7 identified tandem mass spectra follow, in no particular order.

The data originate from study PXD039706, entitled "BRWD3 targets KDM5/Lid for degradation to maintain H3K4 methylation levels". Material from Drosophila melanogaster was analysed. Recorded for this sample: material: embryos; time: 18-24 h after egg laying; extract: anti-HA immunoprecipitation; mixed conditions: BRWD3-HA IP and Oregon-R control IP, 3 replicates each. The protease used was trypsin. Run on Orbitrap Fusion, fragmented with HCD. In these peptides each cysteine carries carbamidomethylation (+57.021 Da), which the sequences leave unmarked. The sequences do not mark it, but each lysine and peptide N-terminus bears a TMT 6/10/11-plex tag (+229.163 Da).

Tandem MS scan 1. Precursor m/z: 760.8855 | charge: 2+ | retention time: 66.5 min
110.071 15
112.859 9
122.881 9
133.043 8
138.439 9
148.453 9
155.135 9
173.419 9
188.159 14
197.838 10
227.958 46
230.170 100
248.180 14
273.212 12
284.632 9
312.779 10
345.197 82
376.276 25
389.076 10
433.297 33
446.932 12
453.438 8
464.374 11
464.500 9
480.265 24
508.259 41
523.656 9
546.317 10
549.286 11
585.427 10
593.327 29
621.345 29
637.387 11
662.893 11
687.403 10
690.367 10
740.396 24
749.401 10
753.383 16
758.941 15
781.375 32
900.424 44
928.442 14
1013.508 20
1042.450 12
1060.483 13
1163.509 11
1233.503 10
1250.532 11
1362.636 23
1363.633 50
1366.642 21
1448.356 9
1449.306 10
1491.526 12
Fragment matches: y1 +K 376.276, y2 +G 433.297, y3 +C 593.327, y4 +F 740.396, y5 +C 900.424, y6 +L 1013.508, b1 +D 345.197, b2 +Y 508.259, b3 +L 621.345, b4 +C 781.375, b5 +F 928.442, a2 480.265, a4 753.383, imm. C(cam) 133.043, intact tag 230.170
First choice: DYLCFCGK (confident, 99%)
Elemental formula: C62[13C]8H107N13[15N]2O18S2
Share of listed intensity explained: 50%
Precursor neutral mass: 1519.756 Da

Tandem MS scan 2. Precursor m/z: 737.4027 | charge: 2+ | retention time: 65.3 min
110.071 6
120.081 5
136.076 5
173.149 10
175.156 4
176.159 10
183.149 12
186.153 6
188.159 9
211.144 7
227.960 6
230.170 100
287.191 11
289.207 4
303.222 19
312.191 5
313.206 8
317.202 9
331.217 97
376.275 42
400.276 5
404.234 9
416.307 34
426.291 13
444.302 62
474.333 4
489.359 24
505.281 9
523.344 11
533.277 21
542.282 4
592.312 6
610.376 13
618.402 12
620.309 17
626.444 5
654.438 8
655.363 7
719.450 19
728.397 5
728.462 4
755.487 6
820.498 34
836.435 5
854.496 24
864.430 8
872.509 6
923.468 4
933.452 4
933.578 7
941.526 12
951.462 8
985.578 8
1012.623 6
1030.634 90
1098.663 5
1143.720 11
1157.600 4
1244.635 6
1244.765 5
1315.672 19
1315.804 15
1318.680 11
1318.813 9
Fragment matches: y1 +K 376.275, y2 +F 523.344, y3 +S 610.376, y5 +PF 854.496, y6 +S 941.526, y8 +SE 1157.600, b1 +S 317.202, b2 +S 404.234, b3 +E 533.277, b4 +S 620.309, b6 +PF 864.430, b7 +S 951.462, b7-H2O 933.452, a1 289.207, a3 505.281, a4 592.312, a6 836.435, a7 923.468, p-H2O²⁺ 728.397, imm. F 120.081, intact tag 230.170
First choice: SSESPFSFK (confident, 99%)
Elemental formula: C62[13C]8H106N12[15N]2O20
Share of listed intensity explained: 33%
Precursor neutral mass: 1472.791 Da

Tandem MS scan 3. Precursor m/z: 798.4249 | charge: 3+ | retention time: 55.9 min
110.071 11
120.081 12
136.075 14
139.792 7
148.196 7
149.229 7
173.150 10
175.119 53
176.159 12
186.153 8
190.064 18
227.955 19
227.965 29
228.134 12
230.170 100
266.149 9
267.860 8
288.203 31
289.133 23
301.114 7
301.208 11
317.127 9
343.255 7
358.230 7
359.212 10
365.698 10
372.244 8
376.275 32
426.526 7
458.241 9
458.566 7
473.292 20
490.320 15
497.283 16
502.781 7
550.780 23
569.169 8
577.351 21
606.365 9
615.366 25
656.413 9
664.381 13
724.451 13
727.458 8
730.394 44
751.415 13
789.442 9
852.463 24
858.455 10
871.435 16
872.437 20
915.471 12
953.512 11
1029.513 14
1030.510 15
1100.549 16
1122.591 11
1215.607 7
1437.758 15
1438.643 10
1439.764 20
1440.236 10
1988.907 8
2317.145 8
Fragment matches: y1 +K 376.275, y2 +N 490.320, y3 +S 577.351, y4 +S 664.381, y5 +S 751.415, y6 +T 852.463, y7 +T 953.512, b1 +Q 358.230, b4 +SGL 615.366, b5 +D 730.394, b6 +Q 858.455, b7 +G 915.471, b8 +N 1029.513, b9 +A 1100.549, y2-NH3 473.292, int. DQG 301.114, intact tag 230.170, b8 M+1 1030.510
First choice: QSGLDQGNALNLTTSSSNK (confident, 99%)
Elemental formula: C93[13C]8H171N27[15N]2O37
Share of listed intensity explained: 40%
Precursor neutral mass: 2392.253 Da

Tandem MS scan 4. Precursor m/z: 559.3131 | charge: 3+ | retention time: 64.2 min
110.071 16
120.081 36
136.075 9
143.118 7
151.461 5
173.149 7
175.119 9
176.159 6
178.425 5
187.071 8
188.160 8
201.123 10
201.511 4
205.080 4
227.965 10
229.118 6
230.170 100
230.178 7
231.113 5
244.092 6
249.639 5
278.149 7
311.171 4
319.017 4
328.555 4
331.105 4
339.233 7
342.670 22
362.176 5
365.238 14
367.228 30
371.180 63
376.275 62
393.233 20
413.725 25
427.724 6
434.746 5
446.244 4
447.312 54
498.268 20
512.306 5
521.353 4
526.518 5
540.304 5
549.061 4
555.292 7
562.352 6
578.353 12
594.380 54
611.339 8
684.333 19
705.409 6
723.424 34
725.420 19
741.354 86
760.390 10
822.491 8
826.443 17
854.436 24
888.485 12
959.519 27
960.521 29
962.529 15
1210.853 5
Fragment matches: y1 +K 376.275, y2 +A 447.312, y3 +F 594.380, y4 +E 723.424, y5 +V 822.491, b1 +H 367.228, b2 +M 498.268, b2²⁺ 249.639, b3 +G 555.292, b3²⁺ 278.149, b4 +E 684.333, b4²⁺ 342.670, b5 +G 741.354, b5²⁺ 371.180, b6 +I 854.436, b6²⁺ 427.724, y4-H2O 705.409, b5-H2O²⁺ 362.176, a1 339.233, a6 826.443, int. GE 187.071, int. VE-CO 201.123, int. VE 229.118, int. GEG 244.092, imm. H 110.071, imm. F 120.081, intact tag 230.170
First choice: HMGEGIVEFAK (confident, 99%)
Elemental formula: C70[13C]8H124N16[15N]2O20S
Share of listed intensity explained: 68%
Precursor neutral mass: 1674.917 Da

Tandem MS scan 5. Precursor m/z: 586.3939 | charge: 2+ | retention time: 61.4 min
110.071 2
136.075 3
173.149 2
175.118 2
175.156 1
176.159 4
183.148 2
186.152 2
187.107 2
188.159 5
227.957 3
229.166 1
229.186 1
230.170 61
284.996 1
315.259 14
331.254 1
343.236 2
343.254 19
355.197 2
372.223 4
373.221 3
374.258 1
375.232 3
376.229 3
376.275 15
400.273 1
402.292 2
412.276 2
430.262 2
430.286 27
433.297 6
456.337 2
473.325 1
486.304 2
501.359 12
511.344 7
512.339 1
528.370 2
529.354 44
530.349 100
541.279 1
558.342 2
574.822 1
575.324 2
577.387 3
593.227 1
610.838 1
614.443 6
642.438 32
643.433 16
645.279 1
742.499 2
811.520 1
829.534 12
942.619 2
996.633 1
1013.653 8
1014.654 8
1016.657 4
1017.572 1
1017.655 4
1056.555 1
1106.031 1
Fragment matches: y1 +K 376.275, y2 +G 433.297, y3 +P 530.349, y4 +I 643.433, y5 +V 742.499, y6 +S 829.534, b1 +I 343.254, b2 +S 430.286, b3 +V 529.354, b4 +I 642.438, y3-H2O 512.339, y6-H2O 811.520, b2-H2O 412.276, b3-H2O 511.344, a1 315.259, a2 402.292, a3 501.359, a4 614.443, p-H2O²⁺ 577.387, int. SV 187.107, intact tag 230.170
First choice: ISVIPGK (confident, 99%)
Elemental formula: C49[13C]8H100N10[15N]2O13
Share of listed intensity explained: 79%
Precursor neutral mass: 1170.773 Da

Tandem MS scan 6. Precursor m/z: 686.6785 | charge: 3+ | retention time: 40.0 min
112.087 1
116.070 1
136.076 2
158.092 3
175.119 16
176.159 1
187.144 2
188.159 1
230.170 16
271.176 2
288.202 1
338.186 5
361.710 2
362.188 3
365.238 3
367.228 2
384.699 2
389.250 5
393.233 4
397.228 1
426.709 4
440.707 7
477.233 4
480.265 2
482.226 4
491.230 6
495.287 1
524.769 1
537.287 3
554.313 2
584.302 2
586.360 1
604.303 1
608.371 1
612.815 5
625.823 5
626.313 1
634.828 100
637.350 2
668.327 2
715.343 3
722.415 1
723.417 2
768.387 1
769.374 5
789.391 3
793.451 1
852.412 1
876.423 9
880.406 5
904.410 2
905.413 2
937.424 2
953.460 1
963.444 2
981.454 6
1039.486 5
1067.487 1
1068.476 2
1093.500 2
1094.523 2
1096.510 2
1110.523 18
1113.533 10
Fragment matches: y1 +R 175.119, y6 604.303, y10 904.410, b1 +H 367.228, b2 +Q 495.287, b3 +L 608.371, b4 +N 722.415, b4²⁺ 361.710, b5 +A 793.451, b5²⁺ 397.228, b10²⁺ 634.828, y1-NH3 158.092, b10-H2O²⁺ 625.823, b10-NH3²⁺ 626.313, imm. R-NH3 112.087, imm. Y 136.076, intact tag 230.170, y10 M+1 905.413
First choice: HQLNAPTYGGGEAGEATR (confident, 99%)
Elemental formula: C84[13C]4H137N26[15N]O30
Share of listed intensity explained: 50%
Precursor neutral mass: 2057.014 Da

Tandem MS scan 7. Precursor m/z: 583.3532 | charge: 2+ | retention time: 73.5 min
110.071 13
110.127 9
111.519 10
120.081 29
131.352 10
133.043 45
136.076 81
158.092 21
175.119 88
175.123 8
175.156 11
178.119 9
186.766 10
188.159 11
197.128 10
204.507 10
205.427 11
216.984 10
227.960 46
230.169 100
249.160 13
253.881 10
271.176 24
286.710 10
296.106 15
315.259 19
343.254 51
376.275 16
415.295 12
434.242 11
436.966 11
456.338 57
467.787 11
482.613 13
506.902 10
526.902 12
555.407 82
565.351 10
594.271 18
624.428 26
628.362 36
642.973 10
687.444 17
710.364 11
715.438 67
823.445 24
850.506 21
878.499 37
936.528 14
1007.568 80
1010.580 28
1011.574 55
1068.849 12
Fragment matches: y1 +R 175.119, y5 710.364, y6 +L 823.445, b1 +L 343.254, b2 +L 456.338, b3 +V 555.407, b4 +C 715.438, b5 +Y 878.499, y1-NH3 158.092, y2-NH3 271.176, y3-NH3 434.242, y4-NH3 594.271, a1 315.259, a4 687.444, a5 850.506, imm. C(cam) 133.043, imm. Y 136.076, intact tag 230.169
First choice: LLVCYIR (confident, 99%)
Elemental formula: C51[13C]4H93N12[15N]O12S
Share of listed intensity explained: 56%
Precursor neutral mass: 1164.692 Da